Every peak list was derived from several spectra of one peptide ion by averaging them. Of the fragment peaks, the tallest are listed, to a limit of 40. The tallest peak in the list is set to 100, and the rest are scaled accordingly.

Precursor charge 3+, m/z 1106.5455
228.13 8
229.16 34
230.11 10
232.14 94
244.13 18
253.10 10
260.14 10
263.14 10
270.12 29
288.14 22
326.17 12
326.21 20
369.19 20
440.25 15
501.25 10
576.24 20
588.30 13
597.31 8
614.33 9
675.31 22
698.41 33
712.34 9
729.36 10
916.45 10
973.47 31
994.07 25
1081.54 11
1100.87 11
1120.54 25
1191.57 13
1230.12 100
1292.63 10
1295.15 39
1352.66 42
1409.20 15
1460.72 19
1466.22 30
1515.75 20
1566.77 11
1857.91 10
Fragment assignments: 232.14 y2 | 576.24 y6 | 675.31 y7 | 916.45 y10 | 973.47 y11 | 1120.54 y12 | 1191.57 y13 | 1292.63 y14 | 1460.72 y16 | 1295.15 y27 2+ | 1352.66 y28 2+ | 1409.20 y29 2+ | 1466.22 y30 2+ | 1515.75 y31 2+ | 288.14 b2 | 501.25 b4 | 614.33 b5 | 729.36 b6 | 1857.91 b17 | 270.12 b2-H2O | 369.19 b3-H2O | 597.31 b5-NH3 | 712.34 b6-NH3 | 260.14 a2 | 1100.87 precursor-NH3 3+ | 228.13 internal-NL | 244.13 internal-ATA
Ranked matches:
1) WTVNLDMPSLSLRGESAPATAFGAAVVGGDN[Deamidated]GR (90%)
PTMs: deamidation on N31
Bond coverage: 14 of 32

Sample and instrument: The sample under study is from Escherichia coli. MS/MS fragmentation: HCD.